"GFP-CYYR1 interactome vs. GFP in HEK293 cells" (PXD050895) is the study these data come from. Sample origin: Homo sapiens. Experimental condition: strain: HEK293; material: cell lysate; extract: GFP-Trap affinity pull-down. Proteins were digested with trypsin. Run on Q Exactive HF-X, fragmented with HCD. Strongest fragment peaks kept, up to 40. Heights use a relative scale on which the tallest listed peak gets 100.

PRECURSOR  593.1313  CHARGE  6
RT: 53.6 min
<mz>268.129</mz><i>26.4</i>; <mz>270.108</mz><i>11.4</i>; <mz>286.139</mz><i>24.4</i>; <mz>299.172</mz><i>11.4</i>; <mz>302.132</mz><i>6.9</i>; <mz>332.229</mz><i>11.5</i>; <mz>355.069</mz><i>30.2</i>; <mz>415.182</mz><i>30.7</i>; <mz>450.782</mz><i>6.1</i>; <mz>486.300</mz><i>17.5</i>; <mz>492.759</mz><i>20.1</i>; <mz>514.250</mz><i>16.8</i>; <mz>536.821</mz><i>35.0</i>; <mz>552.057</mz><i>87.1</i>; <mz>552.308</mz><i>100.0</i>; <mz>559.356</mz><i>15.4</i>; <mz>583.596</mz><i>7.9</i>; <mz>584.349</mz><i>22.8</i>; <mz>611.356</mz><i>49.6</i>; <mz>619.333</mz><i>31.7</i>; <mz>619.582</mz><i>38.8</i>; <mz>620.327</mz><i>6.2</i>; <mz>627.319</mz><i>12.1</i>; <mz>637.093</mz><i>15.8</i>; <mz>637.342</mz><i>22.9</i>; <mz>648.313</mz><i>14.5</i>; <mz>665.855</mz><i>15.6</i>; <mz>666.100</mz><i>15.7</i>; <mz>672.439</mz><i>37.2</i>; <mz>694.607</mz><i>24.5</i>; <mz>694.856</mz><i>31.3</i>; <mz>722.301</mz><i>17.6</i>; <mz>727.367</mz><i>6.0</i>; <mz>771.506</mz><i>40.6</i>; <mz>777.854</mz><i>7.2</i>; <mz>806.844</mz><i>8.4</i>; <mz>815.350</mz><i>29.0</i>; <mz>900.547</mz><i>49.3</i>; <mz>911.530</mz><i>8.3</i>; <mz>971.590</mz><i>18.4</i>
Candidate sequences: {"VQAWYMDDAPGDPRQPHRPDPGRPVGLEQLR": "60%"}
Ion assignments:
<mz>268.129</mz><i>26.4</i> <?>; <mz>270.108</mz><i>11.4</i> <?>; <mz>286.139</mz><i>24.4</i> <?>; <mz>299.172</mz><i>11.4</i> <b3>; <mz>302.132</mz><i>6.9</i> <?>; <mz>332.229</mz><i>11.5</i> <?>; <mz>355.069</mz><i>30.2</i> <?>; <mz>415.182</mz><i>30.7</i> <?>; <mz>450.782</mz><i>6.1</i> <?>; <mz>486.300</mz><i>17.5</i> <?>; <mz>492.759</mz><i>20.1</i> <?>; <mz>514.250</mz><i>16.8</i> <?>; <mz>536.821</mz><i>35.0</i> <?>; <mz>552.057</mz><i>87.1</i> <?>; <mz>552.308</mz><i>100.0</i> <?>; <mz>559.356</mz><i>15.4</i> <?>; <mz>583.596</mz><i>7.9</i> <?>; <mz>584.349</mz><i>22.8</i> <?>; <mz>611.356</mz><i>49.6</i> <y11^2>; <mz>619.333</mz><i>31.7</i> <?>; <mz>619.582</mz><i>38.8</i> <?>; <mz>620.327</mz><i>6.2</i> <?>; <mz>627.319</mz><i>12.1</i> <?>; <mz>637.093</mz><i>15.8</i> <?>; <mz>637.342</mz><i>22.9</i> <?>; <mz>648.313</mz><i>14.5</i> <b5>; <mz>665.855</mz><i>15.6</i> <?>; <mz>666.100</mz><i>15.7</i> <?>; <mz>672.439</mz><i>37.2</i> <?>; <mz>694.607</mz><i>24.5</i> <?>; <mz>694.856</mz><i>31.3</i> <?>; <mz>722.301</mz><i>17.6</i> <?>; <mz>727.367</mz><i>6.0</i> <?>; <mz>771.506</mz><i>40.6</i> <?>; <mz>777.854</mz><i>7.2</i> <?>; <mz>806.844</mz><i>8.4</i> <?>; <mz>815.350</mz><i>29.0</i> <?>; <mz>900.547</mz><i>49.3</i> <?>; <mz>911.530</mz><i>8.3</i> <y8>; <mz>971.590</mz><i>18.4</i> <?>